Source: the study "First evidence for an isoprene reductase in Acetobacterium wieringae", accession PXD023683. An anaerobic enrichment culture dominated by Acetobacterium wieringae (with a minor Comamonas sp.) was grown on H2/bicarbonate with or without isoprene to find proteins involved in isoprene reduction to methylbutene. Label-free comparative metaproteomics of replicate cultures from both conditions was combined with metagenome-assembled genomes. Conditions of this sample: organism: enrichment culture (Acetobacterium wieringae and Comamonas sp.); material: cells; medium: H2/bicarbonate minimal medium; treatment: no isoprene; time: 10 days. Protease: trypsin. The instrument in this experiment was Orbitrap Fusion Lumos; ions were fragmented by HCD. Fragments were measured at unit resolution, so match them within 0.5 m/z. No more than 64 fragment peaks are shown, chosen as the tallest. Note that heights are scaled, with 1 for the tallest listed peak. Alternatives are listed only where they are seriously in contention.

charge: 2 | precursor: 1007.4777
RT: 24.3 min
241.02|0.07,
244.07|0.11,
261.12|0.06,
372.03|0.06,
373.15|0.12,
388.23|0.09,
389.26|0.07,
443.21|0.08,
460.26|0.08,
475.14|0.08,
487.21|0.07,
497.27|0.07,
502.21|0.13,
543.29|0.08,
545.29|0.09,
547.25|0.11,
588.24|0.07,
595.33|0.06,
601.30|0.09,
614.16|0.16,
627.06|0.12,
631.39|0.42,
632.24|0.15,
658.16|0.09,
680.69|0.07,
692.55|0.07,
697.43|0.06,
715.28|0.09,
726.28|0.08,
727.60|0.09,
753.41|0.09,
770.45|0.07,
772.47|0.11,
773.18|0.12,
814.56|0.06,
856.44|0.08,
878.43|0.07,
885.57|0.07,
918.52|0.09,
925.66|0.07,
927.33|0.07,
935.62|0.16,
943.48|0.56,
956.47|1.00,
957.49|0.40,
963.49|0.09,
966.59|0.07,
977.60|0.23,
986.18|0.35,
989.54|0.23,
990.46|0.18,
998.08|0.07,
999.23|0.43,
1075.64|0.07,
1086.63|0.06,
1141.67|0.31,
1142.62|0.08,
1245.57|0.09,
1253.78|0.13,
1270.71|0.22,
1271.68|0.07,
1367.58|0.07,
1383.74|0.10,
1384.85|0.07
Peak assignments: y2 +NK (261.12); y3 +Q (389.26); y4 +A (460.26); y5 +S (547.25); y7 +PA (715.28); y8 +G (772.47); y10 +PS (956.47); y12 +GK (1141.67); y13 +E (1270.71); y14 +I (1383.74); y14++ (692.55); y17++ +ENE (878.43); y18++ +N (935.62); b3 +(+43.01)-TNE (388.23); b4 +N (502.21); b5 +E (631.39); y4-NH3 (443.21); y6-NH3 (601.30); y7-H2O (697.43); y13-H2O++ (627.06); b2-H2O (241.02); b5-NH3 (614.16); b6-H2O (726.28); b7-NH3 (856.44); b5 isotope (632.24); y10 isotope (957.49); y12 isotope (1142.62); y14 isotope (1384.85)
Potential peptides: {"(+43.01)-TNENEIEGKPSGPASAQNK": "90%"}
PTMs: carbamylation on the N-terminus
Monoisotopic mass: 2012.9399 Da
Intensity explained: 51%
Cleavages seen: 14 of 18
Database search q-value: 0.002
Measured neutral mass: 2012.941 Da
Order taken from the database: G8-K9, P10-S11, P13-A14, N18-K19